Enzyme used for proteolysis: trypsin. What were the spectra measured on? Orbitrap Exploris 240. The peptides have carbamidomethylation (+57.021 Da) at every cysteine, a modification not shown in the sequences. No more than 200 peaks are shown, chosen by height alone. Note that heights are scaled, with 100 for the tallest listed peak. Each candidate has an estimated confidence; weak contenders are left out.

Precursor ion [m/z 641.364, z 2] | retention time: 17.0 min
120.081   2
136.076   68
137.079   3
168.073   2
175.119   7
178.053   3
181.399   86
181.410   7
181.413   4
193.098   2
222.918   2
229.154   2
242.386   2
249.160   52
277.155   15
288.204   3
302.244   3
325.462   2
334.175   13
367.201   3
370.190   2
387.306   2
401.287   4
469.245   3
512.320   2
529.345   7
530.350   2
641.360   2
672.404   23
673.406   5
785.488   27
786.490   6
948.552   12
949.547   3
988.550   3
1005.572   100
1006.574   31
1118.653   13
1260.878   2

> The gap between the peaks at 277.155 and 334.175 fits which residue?
Observed difference: 57.020. Matching residue: glycine (G). Residue mass: 57.021.

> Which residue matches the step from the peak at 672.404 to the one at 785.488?
The gap amounts to 113.084; the matching residue is leucine or isoleucine (L/I) at residue mass 113.084.

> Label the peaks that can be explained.
175.119: y1; 288.204: y2; 401.287: y3; 529.345: y4; 672.404: y5; 785.488: y6; 948.552: y7; 1005.572: y8; 1118.653: y9; 277.155: b2; 334.175: b3; 512.320: y4-NH3; 988.550: y8-NH3; 249.160: a2; 641.360: prec++; 136.076: imm Y; 137.079: imm Y M+1; 530.350: y4 M+1; 673.406: y5 M+1; 786.490: y6 M+1; 949.547: y7 M+1; 1006.574: y8 M+1

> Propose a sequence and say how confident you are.
YLGYLE[Methyl]QLLR
Match probability: 90%

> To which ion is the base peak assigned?
That peak, m/z 1005.572, is y8: the last 8 residues (GYLEQLLR), charge 1+.

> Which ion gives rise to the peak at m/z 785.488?
Peak m/z 785.488 -> y6: the last 6 residues (LEQLLR), charge 1+.

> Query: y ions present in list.
y1, y2, y3, y4, y5, y6, y7, y8 and y9.